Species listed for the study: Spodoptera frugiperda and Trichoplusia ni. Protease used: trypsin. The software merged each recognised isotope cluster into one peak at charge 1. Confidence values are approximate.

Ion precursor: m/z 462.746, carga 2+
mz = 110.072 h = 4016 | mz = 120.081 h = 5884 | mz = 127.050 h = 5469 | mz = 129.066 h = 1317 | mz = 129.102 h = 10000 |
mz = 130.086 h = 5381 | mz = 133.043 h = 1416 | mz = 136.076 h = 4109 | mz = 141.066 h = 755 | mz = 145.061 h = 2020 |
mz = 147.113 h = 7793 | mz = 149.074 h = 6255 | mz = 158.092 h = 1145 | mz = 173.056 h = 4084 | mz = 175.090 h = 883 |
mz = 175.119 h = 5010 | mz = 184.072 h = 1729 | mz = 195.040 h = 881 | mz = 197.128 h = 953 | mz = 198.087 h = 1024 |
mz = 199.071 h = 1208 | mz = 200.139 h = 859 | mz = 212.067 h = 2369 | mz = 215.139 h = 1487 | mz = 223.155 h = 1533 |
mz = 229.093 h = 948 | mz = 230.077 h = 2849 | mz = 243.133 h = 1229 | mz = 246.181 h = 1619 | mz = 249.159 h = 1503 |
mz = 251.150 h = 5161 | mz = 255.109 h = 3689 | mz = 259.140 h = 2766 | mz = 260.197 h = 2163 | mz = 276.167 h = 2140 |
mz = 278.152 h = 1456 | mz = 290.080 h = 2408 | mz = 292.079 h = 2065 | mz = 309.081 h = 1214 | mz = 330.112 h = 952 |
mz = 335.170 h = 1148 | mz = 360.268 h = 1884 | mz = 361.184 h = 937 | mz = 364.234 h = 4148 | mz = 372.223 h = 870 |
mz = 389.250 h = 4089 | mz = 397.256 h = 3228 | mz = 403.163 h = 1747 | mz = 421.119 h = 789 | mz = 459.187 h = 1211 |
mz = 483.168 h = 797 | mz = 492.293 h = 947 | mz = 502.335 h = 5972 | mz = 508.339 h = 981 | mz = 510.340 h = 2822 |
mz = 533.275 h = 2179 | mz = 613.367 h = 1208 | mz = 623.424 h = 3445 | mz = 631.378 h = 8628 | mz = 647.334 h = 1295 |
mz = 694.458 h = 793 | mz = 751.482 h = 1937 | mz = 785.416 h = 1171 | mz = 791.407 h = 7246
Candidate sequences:
* KFEIEMK | 70%
Precursor neutral mass: 923.477 Da
Peak annotations:
120.081  immonium F
129.102  y1-H2O+
130.086  y1-NH3+
147.113  y1+
259.140  b2-NH3+
276.167  b2+
278.152  y2+
647.334  b5+